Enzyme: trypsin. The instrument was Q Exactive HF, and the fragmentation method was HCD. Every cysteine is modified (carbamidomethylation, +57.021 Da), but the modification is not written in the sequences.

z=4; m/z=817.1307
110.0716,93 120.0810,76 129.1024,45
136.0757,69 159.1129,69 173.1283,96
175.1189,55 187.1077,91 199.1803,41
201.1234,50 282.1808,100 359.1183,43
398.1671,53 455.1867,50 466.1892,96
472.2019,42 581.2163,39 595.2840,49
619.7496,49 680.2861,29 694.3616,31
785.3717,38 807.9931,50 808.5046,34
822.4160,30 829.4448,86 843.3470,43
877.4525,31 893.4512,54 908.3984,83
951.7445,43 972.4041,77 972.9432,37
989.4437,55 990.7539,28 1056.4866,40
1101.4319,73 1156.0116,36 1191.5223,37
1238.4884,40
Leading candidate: VSILDENIAHDDKPGLYFHEEYVDMCR (99%)
Elemental formula: C143H213N37O47S2 | Error: +2.5 ppm | Bond coverage: 12 of 26 | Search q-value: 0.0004 | Precursor neutral mass: 3264.494 Da | Residues whose order the peaks leave open: V1-S2, D5-I8, A9-K13, P14-F18, M25-C26
Annotation: imm H at 110.0716, imm F at 120.0810, imm Y at 136.0757, a2+ at 159.1129, int(SI-CO) at 173.1283, y1+ at 175.1189, b2+ at 187.1077, int(SI) at 201.1234, b3-H2O+ at 282.1808, int(DEN) at 359.1183, y3+ at 466.1892, int(LDEN) at 472.2019, y4+ at 581.2163, y9++ at 619.7496, y5+ at 680.2861, y6+ at 843.3470, y14++ at 908.3984, y23+++ at 951.7445, y24+++ at 989.4437, y8+ at 1101.4319, y19++ at 1191.5223, y9+ at 1238.4884